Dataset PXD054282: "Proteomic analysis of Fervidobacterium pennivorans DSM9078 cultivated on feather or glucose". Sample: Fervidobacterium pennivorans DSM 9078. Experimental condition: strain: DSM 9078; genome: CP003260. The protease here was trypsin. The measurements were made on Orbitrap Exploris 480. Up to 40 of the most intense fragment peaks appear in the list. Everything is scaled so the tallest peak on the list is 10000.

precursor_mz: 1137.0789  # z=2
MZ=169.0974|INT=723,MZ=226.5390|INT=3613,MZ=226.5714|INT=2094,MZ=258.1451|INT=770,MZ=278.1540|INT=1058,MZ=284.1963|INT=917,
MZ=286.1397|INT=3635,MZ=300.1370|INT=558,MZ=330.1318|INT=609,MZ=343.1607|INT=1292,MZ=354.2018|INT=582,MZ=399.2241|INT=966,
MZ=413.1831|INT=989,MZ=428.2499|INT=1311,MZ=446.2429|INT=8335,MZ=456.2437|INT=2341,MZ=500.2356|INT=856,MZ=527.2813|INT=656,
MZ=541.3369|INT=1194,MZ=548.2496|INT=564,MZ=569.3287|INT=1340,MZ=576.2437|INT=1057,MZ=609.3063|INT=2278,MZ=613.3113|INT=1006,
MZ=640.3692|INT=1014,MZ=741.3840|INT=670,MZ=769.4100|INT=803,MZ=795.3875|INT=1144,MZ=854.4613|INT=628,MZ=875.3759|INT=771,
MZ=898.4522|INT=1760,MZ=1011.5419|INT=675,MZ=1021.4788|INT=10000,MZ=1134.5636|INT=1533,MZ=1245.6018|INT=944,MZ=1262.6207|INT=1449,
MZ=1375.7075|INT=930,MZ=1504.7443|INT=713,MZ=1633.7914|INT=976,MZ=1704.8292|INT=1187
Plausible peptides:
* DGIIGLAEEIQIPEWYPAMK, 0.99
Modified residues: none
Formula: C105H161N23O31S
Calculated mass: 2272.1450 Da
Precursor mass error: -0.8 ppm
Share of listed intensity explained: 81%
Bonds covered: 14 of 19
From protein: Carbohydrate ABC transporter substrate-binding protein, CUT1 family (Ferpe_0815, H9UBN8)
Position in protein: 169-188
Protein's organism: Fervidobacterium pennivorans
Observed mass: 2272.143 Da
Residues the ladder does not order: D1-I3, P13-E14, P17-A18, M19-K20
Peak assignments:
MZ=169.0974|INT=723 "int PA",MZ=226.5390|INT=3613 "n/a",MZ=226.5714|INT=2094 "n/a",MZ=258.1451|INT=770 "a3",MZ=278.1540|INT=1058 "y2",MZ=284.1963|INT=917 "int GII",
MZ=286.1397|INT=3635 "b3",MZ=300.1370|INT=558 "int PAM",MZ=330.1318|INT=609 "int AEE",MZ=343.1607|INT=1292 "n/a",MZ=354.2018|INT=582 "n/a",MZ=399.2241|INT=966 "b4",
MZ=413.1831|INT=989 "int PEW",MZ=428.2499|INT=1311 "a5",MZ=446.2429|INT=8335 "y4",MZ=456.2437|INT=2341 "b5",MZ=500.2356|INT=856 "int EEIQ",MZ=527.2813|INT=656 "n/a",
MZ=541.3369|INT=1194 "a6",MZ=548.2496|INT=564 "n/a",MZ=569.3287|INT=1340 "b6",MZ=576.2437|INT=1057 "int PEWY",MZ=609.3063|INT=2278 "y5",MZ=613.3113|INT=1006 "n/a",
MZ=640.3692|INT=1014 "b7",MZ=741.3840|INT=670 "n/a",MZ=769.4100|INT=803 "b8",MZ=795.3875|INT=1144 "y6",MZ=854.4613|INT=628 "n/a",MZ=875.3759|INT=771 "n/a",
MZ=898.4522|INT=1760 "b9",MZ=1011.5419|INT=675 "b10",MZ=1021.4788|INT=10000 "y8",MZ=1134.5636|INT=1533 "y9",MZ=1245.6018|INT=944 "y10-17",MZ=1262.6207|INT=1449 "y10",
MZ=1375.7075|INT=930 "y11",MZ=1504.7443|INT=713 "y12",MZ=1633.7914|INT=976 "y13",MZ=1704.8292|INT=1187 "y14"